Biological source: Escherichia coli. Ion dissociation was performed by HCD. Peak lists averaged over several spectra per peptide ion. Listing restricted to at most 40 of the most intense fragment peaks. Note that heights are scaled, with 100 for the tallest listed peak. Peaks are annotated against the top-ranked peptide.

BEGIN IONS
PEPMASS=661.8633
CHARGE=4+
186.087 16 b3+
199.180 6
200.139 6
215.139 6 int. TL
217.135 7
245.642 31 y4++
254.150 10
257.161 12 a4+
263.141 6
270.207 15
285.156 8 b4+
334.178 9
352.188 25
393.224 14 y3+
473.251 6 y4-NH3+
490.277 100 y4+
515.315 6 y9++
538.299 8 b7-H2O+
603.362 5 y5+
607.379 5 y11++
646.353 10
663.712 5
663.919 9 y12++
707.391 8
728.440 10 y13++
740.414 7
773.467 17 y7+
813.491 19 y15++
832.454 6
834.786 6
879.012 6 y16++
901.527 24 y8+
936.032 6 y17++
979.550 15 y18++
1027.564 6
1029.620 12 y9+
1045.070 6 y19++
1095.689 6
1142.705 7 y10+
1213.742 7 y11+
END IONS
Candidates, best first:
  GGAVGTLMSNMGLELALKQLGIPFAR - 99%
PTMs: none
Elemental formula: C117H198N32O33S2
Theoretical neutral mass: 2643.4240 Da
Protein: Phosphoglucosamine mutase (glmM, P31120)
Location: 278-303
Organism: Escherichia coli